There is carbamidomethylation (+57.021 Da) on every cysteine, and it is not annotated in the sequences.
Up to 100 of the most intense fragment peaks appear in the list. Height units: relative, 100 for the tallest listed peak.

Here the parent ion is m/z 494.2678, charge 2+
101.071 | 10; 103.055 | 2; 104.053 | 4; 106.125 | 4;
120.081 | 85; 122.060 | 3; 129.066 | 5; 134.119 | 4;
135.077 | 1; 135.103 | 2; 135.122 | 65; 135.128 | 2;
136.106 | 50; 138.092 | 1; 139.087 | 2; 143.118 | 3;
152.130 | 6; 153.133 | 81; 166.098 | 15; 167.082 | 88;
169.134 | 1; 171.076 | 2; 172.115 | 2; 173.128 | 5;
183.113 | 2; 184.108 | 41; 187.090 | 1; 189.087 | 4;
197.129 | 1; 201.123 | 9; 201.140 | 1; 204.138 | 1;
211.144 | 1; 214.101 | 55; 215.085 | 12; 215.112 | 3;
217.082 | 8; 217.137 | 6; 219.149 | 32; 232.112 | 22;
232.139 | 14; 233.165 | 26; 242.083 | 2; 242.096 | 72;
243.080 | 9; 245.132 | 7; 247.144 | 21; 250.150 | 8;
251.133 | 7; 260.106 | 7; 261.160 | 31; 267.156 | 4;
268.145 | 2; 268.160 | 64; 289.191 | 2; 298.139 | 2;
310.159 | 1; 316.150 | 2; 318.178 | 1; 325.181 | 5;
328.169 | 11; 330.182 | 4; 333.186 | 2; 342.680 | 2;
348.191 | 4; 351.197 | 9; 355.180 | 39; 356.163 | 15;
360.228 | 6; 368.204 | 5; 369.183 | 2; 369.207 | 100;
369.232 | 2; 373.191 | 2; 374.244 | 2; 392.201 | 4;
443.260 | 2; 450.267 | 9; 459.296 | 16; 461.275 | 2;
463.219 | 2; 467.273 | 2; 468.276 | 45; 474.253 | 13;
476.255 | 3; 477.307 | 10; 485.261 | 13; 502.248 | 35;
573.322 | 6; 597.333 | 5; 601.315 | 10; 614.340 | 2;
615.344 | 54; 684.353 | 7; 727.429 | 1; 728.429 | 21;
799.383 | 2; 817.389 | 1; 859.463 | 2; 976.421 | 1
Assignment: QMIFVTDK[+6.0201]
Reliability: 0.99
Modified residues: a heavy SILAC label on K8; Error: +0.8 ppm; Matched intensity: 73%; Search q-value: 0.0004; Source protein: Zymogen granule membrane protein 16 (Zg16, Q8K0C5); Protein positions: 107-114; Observed mass: 986.521 Da; Order taken from the database: none
Identified fragments: 369.207 (y3) | 120.081 (imm F) | 153.133 (y1) | 242.096 (b2-H2O) | 135.122 (y1-H2O) | 268.160 (y2) | 615.344 (y5) | 136.106 (y1-NH3) | 468.276 (y4) | 355.180 (b3-H2O) | 502.248 (b4-H2O) | 219.149 (internal FV-CO) | 261.160 (internal IF) | 233.165 (internal IF-CO) | 232.112 (a2) | 247.144 (internal FV) | 728.429 (y6) | 356.163 (b3-NH3) | 485.261 (p-H2O^2) | 601.315 (b5-H2O) | 101.071 (a1) | 351.197 (y3-H2O) | 450.267 (y4-H2O) | 201.123 (internal VT) | 243.080 (b2-NH3) | 217.082 (internal TD) | 250.150 (y2-H2O) | 260.106 (b2) | 245.132 (internal MI) | 251.133 (y2-NH3) | 360.228 (internal IFV) | 217.137 (internal MI-CO) | 597.333 (y5-H2O) | 173.128 (internal VT-CO) | 104.053 (imm M) | 330.182 (internal FVT-H2O) | 348.191 (internal FVT) | 189.087 (internal TD-CO) | 392.201 (internal MIF) | 463.219 (internal FVTD) | 859.463 (y7) | 316.150 (internal VTD) | 298.139 (internal VTD-H2O) | 461.275 (internal IFVT) | 373.191 (b3) | 183.113 (internal VT-H2O) | 817.389 (b7-H2O)

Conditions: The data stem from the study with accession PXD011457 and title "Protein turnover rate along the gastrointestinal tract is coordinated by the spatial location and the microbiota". The specimen is from Mus musculus. Conditions of this sample: treatment: germ-free. Digestion of the proteins employed trypsin. The experiment used HCD for fragmentation.